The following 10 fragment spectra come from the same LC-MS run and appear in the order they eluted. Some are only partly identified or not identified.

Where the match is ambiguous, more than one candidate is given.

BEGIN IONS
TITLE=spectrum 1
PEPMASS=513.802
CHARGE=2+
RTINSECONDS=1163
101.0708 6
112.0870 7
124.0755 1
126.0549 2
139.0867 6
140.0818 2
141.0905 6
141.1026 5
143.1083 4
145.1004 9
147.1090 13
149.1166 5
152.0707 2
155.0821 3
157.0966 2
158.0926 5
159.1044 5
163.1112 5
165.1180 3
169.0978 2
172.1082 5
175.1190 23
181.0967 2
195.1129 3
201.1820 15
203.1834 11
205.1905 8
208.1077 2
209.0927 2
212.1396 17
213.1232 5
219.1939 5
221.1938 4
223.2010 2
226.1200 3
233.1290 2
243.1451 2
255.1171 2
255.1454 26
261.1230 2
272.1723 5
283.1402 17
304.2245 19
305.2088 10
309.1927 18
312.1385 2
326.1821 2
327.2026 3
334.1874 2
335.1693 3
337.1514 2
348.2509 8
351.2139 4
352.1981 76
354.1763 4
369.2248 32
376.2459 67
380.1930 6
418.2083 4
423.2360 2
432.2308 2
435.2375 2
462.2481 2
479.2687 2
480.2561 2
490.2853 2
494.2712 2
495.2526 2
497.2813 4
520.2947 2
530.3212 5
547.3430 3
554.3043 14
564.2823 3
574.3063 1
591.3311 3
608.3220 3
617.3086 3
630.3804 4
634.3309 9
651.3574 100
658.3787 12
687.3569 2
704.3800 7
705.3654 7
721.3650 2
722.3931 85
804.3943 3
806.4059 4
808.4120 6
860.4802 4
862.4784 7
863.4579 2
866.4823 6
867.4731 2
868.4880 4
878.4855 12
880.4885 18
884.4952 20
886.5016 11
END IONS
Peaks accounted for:
175.1190 y1 +R
272.1723 y2 +P
369.2248 y3 +P
497.2813 y4 +Q
554.3043 y5 +G
651.3574 y6 +P
326.1821 y6 2+
376.2459 b1 +(itraq8)-A
530.3212 b3 +PG
658.3787 b4 +Q
158.0926 y1-NH3
255.1454 y2-NH3
351.2139 y3-H2O
352.1981 y3-NH3
479.2687 y4-H2O
480.2561 y4-NH3
634.3309 y6-NH3
348.2509 a1
155.0821 int PG
195.1129 int PP
226.1200 int QP
283.1402 int PGQ
380.1930 int PGQP
101.0708 Q immonium
112.0870 R-NH3 immonium
Candidate: (itraq8)-APGQPPR
Confidence: good
Bond coverage: 6 of 6
Protein match: Tubulin-folding cofactor B (TBCB, A0A452FXK6)
Protein's organism: Capra hircus
Order not fixed by the main ion series: none

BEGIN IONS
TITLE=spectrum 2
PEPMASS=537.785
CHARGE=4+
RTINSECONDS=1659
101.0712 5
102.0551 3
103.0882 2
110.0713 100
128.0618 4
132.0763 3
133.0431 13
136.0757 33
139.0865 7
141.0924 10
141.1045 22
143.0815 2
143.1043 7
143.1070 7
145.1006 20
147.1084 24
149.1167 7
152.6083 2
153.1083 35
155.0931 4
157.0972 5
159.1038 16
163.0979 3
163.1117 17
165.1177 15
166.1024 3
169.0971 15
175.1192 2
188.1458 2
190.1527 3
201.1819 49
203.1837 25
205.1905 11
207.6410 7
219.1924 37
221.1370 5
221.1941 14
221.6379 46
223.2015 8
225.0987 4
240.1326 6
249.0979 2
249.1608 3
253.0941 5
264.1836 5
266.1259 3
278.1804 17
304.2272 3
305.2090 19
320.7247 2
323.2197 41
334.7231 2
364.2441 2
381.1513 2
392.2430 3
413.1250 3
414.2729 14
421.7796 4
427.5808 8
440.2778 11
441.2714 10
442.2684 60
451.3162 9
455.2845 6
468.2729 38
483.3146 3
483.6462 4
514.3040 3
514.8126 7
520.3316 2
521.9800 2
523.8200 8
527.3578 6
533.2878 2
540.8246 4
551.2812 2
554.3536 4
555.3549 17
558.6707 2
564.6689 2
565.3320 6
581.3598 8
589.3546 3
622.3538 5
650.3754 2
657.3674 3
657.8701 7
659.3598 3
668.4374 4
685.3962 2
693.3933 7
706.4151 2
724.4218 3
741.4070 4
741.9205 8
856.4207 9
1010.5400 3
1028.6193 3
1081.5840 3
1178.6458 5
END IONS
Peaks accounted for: nothing assigned
Candidate: unknown

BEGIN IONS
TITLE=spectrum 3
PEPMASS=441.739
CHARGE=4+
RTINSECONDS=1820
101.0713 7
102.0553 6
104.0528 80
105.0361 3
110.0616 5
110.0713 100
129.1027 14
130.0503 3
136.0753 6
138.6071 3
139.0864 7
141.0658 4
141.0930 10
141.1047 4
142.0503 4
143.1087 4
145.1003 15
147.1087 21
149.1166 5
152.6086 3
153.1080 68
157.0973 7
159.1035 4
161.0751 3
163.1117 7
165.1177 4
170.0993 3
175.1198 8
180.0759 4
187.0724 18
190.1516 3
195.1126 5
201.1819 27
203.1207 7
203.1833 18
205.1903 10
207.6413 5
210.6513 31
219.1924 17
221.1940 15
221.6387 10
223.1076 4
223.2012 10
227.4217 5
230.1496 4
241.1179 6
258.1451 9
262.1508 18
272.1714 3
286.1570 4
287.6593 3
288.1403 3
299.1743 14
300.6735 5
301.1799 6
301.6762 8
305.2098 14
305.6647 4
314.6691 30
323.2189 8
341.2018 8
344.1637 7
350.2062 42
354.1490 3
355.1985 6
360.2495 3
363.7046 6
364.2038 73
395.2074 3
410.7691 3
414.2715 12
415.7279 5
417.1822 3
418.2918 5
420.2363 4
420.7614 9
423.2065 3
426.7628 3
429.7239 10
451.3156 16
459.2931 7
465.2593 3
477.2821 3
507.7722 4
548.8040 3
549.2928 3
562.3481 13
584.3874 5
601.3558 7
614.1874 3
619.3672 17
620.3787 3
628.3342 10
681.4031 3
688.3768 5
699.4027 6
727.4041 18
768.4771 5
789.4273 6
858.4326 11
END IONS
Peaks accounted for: nothing assigned
Candidate: no reliable match

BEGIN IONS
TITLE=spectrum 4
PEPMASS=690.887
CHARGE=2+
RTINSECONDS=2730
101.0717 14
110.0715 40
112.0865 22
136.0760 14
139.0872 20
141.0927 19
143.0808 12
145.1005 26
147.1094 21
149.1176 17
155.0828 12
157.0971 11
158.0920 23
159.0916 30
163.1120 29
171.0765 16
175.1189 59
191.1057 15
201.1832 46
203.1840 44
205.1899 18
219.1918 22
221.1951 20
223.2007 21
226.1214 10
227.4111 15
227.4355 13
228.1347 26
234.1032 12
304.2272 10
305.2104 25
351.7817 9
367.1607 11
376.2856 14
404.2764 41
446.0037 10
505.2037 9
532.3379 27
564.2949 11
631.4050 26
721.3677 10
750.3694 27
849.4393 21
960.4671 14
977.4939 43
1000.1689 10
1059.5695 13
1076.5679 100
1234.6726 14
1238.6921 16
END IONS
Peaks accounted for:
175.1189 y1 +R
564.2949 y4 +FQN
750.3694 y5 +W
849.4393 y6 +V
977.4939 y7 +Q
404.2764 b1 +(itraq8)-V
532.3379 b2 +Q
631.4050 b3 +V
158.0920 y1-NH3
960.4671 y7-NH3
376.2856 a1
101.0717 Q immonium
112.0865 R-NH3 immonium
159.0916 W immonium
305.2104 tag ion
Candidate: (itraq8)-VQVWFQNR
Confidence: fair

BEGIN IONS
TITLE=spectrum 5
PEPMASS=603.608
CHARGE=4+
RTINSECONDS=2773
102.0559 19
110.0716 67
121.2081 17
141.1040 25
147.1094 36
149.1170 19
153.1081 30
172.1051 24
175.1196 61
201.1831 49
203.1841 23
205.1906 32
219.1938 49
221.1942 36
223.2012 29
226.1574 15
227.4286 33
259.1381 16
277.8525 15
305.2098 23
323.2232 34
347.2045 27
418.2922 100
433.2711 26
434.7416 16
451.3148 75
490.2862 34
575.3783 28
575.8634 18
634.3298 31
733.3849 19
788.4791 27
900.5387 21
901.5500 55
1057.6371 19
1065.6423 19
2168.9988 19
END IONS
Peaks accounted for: nothing assigned
Candidate: not identified

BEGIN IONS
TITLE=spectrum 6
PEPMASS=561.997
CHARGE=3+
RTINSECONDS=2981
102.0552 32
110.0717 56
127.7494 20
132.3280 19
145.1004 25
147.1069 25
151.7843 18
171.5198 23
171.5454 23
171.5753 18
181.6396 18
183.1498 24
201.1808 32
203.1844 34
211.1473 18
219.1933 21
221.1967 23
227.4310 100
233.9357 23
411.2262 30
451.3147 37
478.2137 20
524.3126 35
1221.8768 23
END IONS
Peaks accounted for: nothing assigned
Candidate: none found

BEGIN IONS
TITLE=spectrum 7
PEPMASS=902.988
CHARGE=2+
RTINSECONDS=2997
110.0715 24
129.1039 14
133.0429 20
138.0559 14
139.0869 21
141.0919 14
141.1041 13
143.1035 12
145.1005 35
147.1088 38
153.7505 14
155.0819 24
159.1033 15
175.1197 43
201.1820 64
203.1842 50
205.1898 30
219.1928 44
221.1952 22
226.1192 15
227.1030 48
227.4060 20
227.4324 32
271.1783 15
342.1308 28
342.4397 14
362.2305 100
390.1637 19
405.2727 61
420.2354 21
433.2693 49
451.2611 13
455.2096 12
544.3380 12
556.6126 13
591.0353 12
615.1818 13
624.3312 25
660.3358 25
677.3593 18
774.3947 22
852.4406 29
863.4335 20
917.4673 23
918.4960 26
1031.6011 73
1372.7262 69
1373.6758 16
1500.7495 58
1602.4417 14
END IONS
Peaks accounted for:
175.1197 y1 +R
451.2611 y3 +YL
677.3593 y5 +PE
918.4960 y8 +AGL
1031.6011 y9 +L
1372.7262 y12 +PED
362.2305 b1 +(itraq8)-G
433.2693 b2 +A
774.3947 b5 +PED
271.1783 y2-NH3
660.3358 y5-NH3
405.2727 a2
342.1308 int PED
390.1637 int PEY
455.2096 int PEDL
Candidate: (itraq8)-GAPEDLAGLPEYLR
Confidence: good
Bond coverage: 7 of 13
Protein match: Transient receptor potential cation channel subfamily V member 2 (TRPV2, A0A452DVW2)
Protein's organism: Capra hircus
Order not fixed by the main ion series: P3-D5, A7-L9, P10-E11, Y12-L13

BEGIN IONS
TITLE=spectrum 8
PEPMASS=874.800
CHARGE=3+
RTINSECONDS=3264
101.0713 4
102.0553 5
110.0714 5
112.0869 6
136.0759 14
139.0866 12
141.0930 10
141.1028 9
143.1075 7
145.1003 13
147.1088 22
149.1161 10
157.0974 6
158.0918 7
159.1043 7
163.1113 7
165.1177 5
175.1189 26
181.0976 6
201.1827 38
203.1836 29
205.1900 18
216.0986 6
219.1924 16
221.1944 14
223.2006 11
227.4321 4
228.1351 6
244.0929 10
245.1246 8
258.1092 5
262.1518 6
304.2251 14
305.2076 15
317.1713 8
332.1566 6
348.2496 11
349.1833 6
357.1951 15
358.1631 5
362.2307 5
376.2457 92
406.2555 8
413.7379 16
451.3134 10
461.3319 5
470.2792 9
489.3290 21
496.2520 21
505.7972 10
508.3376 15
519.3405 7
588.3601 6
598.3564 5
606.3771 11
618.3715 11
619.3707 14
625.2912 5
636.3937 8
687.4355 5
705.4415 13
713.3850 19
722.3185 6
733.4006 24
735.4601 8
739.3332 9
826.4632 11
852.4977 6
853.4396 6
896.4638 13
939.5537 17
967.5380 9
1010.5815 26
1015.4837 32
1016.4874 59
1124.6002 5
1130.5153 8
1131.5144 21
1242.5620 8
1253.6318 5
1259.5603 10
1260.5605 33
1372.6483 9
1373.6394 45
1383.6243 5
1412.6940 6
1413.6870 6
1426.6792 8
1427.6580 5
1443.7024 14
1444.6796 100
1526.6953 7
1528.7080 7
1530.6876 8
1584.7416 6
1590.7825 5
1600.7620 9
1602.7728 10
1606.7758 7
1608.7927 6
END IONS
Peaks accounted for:
451.3134 y1 +K(itraq8)
508.3376 y2 +G
636.3937 y3 +Q
735.4601 y4 +V
406.2555 b1 +(itraq8)-T
519.3405 b2 +L
606.3771 b3 +S
705.4415 b4 +V
852.4977 b5 +F
967.5380 b6 +D
1412.6940 b10
619.3707 y3-NH3
588.3601 b3-H2O
687.4355 b4-H2O
1608.7927 b12-H2O
101.0713 Q immonium
102.0553 E immonium
1413.6870 b10 iso1
Candidate: (itraq8)-TLSVFDSNEDITNFVQGK(itraq8)
Confidence: good
Bond coverage: 11 of 17
Protein match: TBC1 domain family member 8B (TBC1D8B, A0A452FLM5)
Protein's organism: Capra hircus
Order not fixed by the main ion series: S7-D10, I11-F14
Probably co-isolated: (itraq8)-AIEDYINEFSSR, charge 2, m/z 874.44; its peaks: y1 175.1189, y3 349.1833, b2 489.3290, b3 618.3715, y5 625.2912, b4 733.4006, y6 739.3332, b5 896.4638, y8 1015.4837

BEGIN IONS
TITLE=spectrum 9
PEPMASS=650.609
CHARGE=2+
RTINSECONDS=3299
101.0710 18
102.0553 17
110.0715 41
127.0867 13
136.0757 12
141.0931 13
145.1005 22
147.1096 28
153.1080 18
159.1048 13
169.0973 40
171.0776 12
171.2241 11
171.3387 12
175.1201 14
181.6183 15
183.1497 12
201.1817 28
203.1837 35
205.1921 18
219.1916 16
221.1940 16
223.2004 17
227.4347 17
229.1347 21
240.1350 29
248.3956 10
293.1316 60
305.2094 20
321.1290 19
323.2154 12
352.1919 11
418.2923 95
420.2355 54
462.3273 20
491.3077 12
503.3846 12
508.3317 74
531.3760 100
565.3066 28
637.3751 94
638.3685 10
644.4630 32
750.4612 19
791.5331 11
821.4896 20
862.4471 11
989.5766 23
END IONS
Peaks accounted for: nothing assigned
Candidate: unidentified

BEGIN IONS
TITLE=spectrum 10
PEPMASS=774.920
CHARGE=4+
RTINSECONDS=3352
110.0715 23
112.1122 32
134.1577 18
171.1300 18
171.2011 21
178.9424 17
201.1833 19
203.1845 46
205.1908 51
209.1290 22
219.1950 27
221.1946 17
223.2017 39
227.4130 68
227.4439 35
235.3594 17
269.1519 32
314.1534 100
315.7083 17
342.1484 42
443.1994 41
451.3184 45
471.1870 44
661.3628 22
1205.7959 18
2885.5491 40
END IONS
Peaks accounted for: nothing assigned
Candidate: unknown

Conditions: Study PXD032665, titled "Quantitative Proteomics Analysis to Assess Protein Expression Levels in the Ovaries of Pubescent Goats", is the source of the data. The sample analysed here came from Capra hircus. Recorded for this sample: strain: Anhui white goat; material: ovary; itraq mix: prepubertal and pubertal ovaries. Digestion protease: trypsin. Recorded on Q Exactive HF.